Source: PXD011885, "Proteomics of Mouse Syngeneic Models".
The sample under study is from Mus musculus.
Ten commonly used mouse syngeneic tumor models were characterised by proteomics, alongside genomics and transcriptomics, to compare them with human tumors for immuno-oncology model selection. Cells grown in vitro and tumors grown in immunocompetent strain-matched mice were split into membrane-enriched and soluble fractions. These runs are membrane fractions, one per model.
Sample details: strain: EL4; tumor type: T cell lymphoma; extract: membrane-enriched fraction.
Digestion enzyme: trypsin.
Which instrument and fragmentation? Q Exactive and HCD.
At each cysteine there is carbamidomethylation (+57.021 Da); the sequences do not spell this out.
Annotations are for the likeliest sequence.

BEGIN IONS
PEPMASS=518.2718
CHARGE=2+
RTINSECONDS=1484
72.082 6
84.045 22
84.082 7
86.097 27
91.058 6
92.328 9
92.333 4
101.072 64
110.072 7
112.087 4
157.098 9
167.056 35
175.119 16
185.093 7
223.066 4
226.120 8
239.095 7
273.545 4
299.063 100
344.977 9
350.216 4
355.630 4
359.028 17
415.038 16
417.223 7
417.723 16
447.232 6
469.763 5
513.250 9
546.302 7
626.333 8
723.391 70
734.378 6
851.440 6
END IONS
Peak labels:
  723.391 y7+
  101.072 imm. Q
  86.097 imm. L/I
  84.045 imm. Q-NH3
  175.119 y1+
  157.098 a2+
  513.250 y5+
  626.333 y6+
  185.093 b2+
  417.223 y8-H2O++
  110.072 imm. H
  851.440 y8+
  112.087 imm. R-NH3
Match: SPQPLGGSHR
Reliability: 99%
Close rivals: -
Modifications: none | Theoretical neutral mass: 1034.5257 Da | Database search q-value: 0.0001 | Organism: Mus musculus | Observed mass: 1034.529 Da | Residues the ladder does not order: S1-P2, G6-H9